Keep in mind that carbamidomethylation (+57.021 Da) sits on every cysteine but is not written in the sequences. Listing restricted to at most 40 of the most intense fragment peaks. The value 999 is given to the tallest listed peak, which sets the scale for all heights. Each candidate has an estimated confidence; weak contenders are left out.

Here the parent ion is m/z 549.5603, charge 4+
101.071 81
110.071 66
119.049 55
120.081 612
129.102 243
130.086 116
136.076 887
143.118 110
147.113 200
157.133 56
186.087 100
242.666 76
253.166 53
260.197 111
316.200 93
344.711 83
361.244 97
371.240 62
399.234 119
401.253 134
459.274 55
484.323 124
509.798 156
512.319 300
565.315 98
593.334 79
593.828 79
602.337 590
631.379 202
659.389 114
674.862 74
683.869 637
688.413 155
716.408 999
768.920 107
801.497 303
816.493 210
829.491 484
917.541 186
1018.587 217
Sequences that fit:
- LREIFGLYGQTTGKGNVTLK 99%
Chemical formula: C99H163N27O29
Calculated mass: 2194.2110 Da
Precursor mass error: +0.5 ppm
Cleavages seen: 13 of 19
Taxon: Homo sapiens
Order not shown by the fragments: L1-E3, G9-Q10, G13-K14, G15-V17
Fragment assignments: 716.41: b6; 136.08: imm. Y; 683.87: y13²⁺; 120.08: imm. F; 602.34: y12²⁺; 829.49: b7; 801.50: a7; 512.32: b4; 129.10: y1-H2O; 1018.59: y10; 816.49: y8; 631.38: y6; 147.11: y1; 917.54: y9; 509.80: y10²⁺; 688.41: a6; 484.32: a4; 399.23: b3; 130.09: y1-NH3; 659.39: b5; 260.20: y2; 768.92: y15²⁺; 186.09: int. GQ; 565.32: y11-NH3²⁺; 361.24: y3; 101.07: imm. Q; 593.33: y12-H2O²⁺; 593.83: y12-NH3²⁺; 674.86: y13-H2O²⁺; 371.24: a3; 459.27: y9²⁺; 253.17: b2-NH3

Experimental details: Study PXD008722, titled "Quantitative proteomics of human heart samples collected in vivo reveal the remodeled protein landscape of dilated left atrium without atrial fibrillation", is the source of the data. Organism(s): Homo sapiens. Sample conditions: material: right atrium biopsy; clinical group: mitral valve regurgitation; fraction: 6. The proteins underwent trypsin digestion. For these measurements the instrument was Q Exactive and fragmentation was done by HCD.